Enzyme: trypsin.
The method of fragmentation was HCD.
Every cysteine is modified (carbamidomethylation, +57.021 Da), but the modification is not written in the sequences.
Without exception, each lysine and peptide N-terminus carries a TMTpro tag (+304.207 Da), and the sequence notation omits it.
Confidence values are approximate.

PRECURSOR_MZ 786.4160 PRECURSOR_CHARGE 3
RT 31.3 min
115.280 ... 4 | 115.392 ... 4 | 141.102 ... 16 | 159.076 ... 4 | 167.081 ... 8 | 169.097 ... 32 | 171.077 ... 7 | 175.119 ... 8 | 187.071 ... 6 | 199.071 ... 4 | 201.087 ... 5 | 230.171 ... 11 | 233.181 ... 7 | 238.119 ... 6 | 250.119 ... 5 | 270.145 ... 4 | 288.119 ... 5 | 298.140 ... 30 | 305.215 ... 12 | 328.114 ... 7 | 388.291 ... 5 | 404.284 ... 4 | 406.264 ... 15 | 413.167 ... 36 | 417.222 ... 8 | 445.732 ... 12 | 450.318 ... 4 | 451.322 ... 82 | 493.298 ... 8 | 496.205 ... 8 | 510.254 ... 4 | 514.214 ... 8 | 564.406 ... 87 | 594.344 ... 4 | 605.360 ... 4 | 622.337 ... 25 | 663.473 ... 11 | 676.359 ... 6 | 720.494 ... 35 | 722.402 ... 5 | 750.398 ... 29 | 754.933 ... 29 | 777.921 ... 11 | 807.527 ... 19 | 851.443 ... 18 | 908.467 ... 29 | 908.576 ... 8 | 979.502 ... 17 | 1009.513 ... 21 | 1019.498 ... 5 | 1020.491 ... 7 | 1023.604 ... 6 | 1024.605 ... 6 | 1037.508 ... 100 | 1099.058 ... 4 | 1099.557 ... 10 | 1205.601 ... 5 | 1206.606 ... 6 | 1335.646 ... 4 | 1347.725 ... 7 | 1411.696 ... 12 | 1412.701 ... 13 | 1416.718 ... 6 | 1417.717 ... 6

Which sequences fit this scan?
TSEQTGEPAEDTSGVIK 0.99

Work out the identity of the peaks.
141.102,internal PA-CO
159.076,internal TG
169.097,internal PA
187.071,internal GE
201.087,internal AE
288.119,internal TGE
298.140,internal EPA
305.215,tag ion
406.264,b1
413.167,internal PAED
451.322,y1
493.298,b2
514.214,internal PAEDT
564.406,y2
594.344,a3
622.337,b3
663.473,y3
720.494,y4
722.402,a4
750.398,b4
807.527,y5
851.443,b5
908.467,b6
908.576,y6
1009.513,a7
1019.498,b7-H2O
1020.491,b7-NH3
1023.604,y7
1024.605,y7 isotope
1037.508,b7
1205.601,b9
1206.606,b9 isotope

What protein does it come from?
tRNA-dihydrouridine(20) synthase [NAD(P)+]-like (DUS2, Q9NX74), residues 338 to 354.

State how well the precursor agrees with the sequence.
Theoretical m/z = 786.4158, thus error = +0.3 ppm.

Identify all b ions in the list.
b1, b2, b3, b4, b5, b6, b7 and b9.